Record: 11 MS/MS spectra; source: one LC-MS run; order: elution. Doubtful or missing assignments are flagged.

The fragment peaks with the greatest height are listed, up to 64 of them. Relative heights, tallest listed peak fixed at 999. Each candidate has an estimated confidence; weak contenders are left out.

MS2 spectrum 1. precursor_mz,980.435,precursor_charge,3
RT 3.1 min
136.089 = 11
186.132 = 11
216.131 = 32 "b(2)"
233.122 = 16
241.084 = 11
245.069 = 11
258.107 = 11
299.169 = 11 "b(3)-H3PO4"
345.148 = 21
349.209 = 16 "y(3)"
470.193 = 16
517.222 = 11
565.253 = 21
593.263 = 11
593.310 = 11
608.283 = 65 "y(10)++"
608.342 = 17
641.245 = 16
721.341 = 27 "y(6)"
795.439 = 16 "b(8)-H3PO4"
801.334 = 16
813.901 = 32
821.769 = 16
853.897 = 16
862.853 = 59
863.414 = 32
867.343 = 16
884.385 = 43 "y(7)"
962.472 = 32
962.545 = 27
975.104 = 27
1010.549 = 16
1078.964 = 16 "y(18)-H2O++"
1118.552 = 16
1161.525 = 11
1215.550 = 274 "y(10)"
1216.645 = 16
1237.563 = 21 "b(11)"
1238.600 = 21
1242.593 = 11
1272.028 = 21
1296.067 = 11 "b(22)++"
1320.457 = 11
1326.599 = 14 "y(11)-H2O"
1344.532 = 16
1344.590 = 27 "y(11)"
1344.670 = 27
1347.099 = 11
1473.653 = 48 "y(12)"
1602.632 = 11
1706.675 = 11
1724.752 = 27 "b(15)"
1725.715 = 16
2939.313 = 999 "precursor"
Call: SKT(+79.97)PASLQSQETQEEPYAYQDETTK
Reliability: 55%
Other contenders: SKTPAS(+79.97)LQSQETQEEPYAYQDETTK 15%; SKTPASLQS(+79.97)QETQEEPYAYQDETTK 10%; S(+79.97)KTPASLQSQETQEEPYAYQDETTK 10%
The fragments leave the site open.
Measured neutral mass: 2938.283 Da

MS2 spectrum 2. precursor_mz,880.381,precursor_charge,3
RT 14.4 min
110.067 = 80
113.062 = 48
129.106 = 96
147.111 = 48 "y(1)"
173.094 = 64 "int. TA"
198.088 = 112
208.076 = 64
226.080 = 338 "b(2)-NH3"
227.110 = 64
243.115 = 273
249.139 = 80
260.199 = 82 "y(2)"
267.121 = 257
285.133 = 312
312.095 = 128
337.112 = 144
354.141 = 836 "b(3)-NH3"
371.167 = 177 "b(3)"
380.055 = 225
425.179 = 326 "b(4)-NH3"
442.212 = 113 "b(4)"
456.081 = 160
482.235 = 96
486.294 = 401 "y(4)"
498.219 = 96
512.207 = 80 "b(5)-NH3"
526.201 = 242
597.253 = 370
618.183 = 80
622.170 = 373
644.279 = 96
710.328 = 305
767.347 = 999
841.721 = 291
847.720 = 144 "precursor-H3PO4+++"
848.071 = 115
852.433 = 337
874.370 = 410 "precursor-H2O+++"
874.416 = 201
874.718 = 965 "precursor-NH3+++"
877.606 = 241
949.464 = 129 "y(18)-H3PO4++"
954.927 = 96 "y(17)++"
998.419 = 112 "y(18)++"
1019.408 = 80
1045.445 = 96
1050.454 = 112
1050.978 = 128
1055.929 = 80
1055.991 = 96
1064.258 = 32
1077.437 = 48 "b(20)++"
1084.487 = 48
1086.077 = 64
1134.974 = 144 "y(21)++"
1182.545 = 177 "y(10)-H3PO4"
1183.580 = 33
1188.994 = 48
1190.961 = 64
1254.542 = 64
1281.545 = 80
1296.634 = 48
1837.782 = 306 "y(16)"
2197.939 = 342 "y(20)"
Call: QNQASDSAGSTAQIHMNNMS(+79.97)PELK
Reliability: 90%
Measured neutral mass: 2638.121 Da

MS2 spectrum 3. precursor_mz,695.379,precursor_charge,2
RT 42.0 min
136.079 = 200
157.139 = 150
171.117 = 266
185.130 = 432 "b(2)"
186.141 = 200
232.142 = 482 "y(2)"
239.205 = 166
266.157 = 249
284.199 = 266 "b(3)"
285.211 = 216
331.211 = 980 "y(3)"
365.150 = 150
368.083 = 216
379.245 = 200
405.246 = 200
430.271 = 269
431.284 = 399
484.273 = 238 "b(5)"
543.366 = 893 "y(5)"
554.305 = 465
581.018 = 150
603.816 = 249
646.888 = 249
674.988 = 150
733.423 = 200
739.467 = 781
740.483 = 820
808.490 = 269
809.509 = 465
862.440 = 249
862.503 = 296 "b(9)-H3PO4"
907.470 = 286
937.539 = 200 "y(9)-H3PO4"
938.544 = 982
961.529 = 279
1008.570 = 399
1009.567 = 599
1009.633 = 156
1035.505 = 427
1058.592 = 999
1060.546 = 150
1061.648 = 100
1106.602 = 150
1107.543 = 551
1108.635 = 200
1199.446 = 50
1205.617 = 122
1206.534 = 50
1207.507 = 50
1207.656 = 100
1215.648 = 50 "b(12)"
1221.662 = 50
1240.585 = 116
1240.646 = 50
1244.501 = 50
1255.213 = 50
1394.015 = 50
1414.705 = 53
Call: LAVAES(+79.97)PVLVVGR
Reliability: 99%
Measured neutral mass: 1388.743 Da

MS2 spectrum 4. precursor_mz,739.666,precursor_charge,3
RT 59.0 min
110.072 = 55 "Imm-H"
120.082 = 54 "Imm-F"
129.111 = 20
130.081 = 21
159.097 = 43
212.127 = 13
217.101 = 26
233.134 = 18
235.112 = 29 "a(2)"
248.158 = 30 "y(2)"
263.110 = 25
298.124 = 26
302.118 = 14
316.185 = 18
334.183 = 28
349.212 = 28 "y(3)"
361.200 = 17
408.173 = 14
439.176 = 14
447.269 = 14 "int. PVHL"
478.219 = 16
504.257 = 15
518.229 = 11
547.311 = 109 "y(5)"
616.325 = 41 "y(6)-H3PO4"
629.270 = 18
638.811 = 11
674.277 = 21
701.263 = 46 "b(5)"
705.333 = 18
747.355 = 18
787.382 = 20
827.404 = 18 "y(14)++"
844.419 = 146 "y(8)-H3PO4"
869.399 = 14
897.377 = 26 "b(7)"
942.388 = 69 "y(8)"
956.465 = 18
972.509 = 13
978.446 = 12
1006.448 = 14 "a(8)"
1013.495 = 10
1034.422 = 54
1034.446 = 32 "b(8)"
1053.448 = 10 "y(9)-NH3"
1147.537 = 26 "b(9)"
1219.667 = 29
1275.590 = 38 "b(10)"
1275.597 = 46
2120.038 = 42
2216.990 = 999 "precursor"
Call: FDWDHPVHLQPMS(+79.97)PTTTK
Reliability: 99%
Measured neutral mass: 2215.976 Da

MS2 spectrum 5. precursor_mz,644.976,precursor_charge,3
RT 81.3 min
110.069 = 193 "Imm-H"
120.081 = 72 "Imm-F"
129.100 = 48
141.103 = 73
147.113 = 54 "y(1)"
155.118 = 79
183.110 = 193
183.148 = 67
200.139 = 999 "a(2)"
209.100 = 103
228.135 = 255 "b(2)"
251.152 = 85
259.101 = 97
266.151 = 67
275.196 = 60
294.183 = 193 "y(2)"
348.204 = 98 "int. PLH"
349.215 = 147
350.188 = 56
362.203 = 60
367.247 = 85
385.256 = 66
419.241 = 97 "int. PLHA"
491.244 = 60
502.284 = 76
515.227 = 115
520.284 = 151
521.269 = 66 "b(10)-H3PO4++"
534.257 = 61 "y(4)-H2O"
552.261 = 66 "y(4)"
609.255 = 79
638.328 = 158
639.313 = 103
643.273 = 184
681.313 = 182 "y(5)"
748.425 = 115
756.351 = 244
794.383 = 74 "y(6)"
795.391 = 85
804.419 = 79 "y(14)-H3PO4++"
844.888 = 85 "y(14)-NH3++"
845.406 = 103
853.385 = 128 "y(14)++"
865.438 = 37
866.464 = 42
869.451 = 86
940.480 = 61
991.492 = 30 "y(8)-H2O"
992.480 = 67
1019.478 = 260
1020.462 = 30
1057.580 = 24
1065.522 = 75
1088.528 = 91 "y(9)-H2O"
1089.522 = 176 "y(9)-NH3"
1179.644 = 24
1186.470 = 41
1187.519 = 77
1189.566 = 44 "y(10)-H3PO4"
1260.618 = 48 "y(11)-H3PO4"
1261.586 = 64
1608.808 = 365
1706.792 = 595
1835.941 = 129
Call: NLPLHAT(+79.97)PSQLEEEFK
Reliability: 70%
Other contenders: NLPLHATPS(+79.97)QLEEEFK 25%
The fragments leave the site open.
Measured neutral mass: 1931.906 Da

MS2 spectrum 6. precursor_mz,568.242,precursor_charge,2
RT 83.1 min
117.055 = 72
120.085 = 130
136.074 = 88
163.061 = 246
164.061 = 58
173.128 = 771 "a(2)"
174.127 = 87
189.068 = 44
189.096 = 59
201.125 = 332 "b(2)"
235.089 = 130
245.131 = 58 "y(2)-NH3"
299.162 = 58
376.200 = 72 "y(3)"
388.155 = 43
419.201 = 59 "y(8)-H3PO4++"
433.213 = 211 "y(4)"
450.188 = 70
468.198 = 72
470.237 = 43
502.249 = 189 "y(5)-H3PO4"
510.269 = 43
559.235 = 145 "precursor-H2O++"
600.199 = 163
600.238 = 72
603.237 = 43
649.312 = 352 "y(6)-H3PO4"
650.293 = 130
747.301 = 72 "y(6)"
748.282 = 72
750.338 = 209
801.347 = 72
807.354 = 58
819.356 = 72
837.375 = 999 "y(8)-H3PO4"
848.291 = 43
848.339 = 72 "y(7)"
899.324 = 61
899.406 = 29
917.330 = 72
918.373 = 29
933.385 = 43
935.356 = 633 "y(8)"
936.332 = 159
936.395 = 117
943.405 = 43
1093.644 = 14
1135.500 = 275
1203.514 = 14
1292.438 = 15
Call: SISTFS(+79.97)GNSR
Reliability: 90%
Measured neutral mass: 1134.469 Da

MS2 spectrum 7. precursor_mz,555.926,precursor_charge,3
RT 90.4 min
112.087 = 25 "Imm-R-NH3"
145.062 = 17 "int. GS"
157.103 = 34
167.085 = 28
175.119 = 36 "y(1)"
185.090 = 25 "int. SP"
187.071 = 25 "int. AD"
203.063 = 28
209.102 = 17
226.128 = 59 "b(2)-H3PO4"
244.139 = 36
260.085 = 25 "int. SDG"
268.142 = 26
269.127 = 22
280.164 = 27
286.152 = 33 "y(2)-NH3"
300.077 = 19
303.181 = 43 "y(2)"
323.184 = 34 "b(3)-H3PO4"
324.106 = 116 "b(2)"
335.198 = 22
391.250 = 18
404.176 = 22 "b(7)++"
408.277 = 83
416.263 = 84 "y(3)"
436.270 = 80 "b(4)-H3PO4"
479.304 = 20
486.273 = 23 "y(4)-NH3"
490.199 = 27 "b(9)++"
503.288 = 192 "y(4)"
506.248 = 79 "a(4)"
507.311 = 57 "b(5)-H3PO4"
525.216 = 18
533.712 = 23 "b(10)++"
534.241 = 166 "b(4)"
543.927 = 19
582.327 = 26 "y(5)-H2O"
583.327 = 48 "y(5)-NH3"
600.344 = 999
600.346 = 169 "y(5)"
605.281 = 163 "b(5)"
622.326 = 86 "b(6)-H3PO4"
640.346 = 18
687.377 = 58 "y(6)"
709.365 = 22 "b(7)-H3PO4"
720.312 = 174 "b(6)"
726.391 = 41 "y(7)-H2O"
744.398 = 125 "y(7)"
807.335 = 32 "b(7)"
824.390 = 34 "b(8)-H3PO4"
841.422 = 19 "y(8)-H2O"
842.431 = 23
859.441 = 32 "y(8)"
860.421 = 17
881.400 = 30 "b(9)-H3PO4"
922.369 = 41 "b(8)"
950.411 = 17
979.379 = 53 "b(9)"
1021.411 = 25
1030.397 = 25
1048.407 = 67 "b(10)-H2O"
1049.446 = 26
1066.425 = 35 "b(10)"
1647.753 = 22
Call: RS(+79.97)PLADSDGSPSLQR
Reliability: 99%
Measured neutral mass: 1664.756 Da

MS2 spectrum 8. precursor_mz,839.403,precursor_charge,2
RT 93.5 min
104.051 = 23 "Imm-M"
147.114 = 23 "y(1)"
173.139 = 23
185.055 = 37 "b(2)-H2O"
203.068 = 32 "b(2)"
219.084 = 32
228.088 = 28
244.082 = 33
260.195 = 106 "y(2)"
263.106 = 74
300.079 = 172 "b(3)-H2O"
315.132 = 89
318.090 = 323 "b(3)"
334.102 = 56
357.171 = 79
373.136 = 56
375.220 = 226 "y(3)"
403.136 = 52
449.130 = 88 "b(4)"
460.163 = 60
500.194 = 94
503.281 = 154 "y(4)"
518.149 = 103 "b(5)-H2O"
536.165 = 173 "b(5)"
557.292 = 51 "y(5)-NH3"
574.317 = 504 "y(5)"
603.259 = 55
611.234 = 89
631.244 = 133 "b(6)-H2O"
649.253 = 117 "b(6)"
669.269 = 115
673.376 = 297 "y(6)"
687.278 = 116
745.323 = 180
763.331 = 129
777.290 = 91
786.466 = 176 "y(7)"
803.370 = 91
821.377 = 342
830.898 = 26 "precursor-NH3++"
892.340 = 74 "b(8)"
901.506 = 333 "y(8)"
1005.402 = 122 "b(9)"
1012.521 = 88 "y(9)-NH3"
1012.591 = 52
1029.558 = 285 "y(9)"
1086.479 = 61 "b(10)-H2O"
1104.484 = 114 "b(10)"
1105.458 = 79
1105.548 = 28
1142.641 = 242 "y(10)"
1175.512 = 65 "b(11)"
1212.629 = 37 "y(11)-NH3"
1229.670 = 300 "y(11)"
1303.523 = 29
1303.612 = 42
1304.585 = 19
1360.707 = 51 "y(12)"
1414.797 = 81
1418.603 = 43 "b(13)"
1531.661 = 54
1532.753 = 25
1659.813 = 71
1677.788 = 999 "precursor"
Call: DSDMSLQDIVAQDIK
Reliability: 99%
Measured neutral mass: 1676.791 Da

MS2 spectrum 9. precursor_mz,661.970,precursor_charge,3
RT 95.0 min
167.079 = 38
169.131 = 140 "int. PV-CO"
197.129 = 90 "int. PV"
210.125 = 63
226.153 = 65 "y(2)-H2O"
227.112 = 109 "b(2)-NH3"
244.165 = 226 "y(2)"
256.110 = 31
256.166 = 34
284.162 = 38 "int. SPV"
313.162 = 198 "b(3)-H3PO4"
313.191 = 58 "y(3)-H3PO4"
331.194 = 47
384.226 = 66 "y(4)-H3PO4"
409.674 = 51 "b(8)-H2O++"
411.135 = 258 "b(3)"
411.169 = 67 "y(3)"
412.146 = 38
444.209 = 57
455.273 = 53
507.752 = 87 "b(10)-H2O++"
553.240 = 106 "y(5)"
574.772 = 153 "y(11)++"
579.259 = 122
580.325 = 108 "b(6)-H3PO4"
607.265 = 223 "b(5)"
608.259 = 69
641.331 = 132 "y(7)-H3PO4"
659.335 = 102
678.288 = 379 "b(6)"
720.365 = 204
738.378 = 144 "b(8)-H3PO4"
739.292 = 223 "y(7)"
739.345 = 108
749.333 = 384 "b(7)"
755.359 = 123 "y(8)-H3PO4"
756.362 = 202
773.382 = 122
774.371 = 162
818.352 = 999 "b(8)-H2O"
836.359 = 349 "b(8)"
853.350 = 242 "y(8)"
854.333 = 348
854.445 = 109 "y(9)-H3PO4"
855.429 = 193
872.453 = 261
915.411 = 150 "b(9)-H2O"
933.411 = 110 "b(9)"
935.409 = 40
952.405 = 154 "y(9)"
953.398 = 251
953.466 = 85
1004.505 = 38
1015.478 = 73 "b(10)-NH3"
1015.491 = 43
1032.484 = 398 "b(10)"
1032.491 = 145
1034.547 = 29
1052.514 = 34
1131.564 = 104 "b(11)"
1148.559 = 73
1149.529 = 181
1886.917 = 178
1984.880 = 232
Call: SRS(+79.97)PVAASPVVNGEAAS(+79.97)PK
Reliability: 95%
Measured neutral mass: 1982.888 Da

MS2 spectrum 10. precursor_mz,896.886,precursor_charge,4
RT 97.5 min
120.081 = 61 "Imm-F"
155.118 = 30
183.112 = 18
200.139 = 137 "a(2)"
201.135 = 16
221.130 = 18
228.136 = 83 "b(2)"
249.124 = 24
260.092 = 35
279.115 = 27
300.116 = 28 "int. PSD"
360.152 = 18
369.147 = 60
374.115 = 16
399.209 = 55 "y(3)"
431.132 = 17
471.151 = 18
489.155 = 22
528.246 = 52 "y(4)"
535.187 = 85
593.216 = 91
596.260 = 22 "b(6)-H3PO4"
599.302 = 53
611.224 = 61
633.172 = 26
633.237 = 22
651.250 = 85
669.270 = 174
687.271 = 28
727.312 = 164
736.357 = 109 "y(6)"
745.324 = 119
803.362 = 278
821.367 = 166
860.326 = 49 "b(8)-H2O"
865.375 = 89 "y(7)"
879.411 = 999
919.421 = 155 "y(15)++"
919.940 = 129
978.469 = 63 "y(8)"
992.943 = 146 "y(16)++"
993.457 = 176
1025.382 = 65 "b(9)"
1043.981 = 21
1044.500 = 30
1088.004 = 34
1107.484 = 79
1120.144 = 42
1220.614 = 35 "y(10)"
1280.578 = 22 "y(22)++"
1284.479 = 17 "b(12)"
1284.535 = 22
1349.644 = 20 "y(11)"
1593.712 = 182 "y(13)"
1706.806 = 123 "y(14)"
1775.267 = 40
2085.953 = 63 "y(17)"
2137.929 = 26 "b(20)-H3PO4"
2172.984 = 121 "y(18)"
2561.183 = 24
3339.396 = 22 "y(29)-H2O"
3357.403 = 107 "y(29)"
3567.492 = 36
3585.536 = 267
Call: NLPSDS(+79.97)PSFSGDQSTFMLDEELELEHAEHSR
Reliability: 70%
Other contenders: NLPS(+79.97)DSPSFSGDQSTFMLDEELELEHAEHSR 15%; NLPSDSPS(+79.97)FSGDQSTFMLDEELELEHAEHSR 10%
The fragments leave the site open.
Measured neutral mass: 3583.515 Da

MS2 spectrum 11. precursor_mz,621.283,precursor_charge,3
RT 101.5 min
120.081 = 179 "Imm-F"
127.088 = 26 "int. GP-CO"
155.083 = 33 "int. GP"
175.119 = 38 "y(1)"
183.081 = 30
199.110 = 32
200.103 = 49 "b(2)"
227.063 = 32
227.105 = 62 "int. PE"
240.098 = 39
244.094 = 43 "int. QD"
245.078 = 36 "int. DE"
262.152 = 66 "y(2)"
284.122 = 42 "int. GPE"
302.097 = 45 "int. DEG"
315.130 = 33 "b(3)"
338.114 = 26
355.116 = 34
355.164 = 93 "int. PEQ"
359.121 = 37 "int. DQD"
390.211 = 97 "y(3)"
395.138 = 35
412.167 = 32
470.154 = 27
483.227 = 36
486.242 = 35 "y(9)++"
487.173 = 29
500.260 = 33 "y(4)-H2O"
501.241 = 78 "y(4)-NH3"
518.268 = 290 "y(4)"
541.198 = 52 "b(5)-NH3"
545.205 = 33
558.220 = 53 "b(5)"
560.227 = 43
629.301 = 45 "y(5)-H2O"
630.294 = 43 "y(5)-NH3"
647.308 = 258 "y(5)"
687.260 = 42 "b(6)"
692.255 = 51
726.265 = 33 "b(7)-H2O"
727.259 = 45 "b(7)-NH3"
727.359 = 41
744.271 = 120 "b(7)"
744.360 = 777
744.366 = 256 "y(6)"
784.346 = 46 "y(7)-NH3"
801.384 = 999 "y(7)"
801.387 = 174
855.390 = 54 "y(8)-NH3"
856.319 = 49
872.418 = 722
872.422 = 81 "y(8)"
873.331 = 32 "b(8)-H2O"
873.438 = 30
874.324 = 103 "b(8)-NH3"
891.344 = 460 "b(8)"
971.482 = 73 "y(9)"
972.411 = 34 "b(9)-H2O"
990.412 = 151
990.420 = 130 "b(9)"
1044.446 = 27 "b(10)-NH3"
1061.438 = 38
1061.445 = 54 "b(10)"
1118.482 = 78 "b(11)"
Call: AQDQDEGFVAGPEQQSR
Reliability: 99%
Measured neutral mass: 1860.827 Da

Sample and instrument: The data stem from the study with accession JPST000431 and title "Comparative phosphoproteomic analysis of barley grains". Conditions of this sample: organism: Hordeum vulgare; material: seed embryo; extract: phosphopeptide enrichment (HAMMOC). The sample was digested using trypsin. Which instrument? TripleTOF 5600.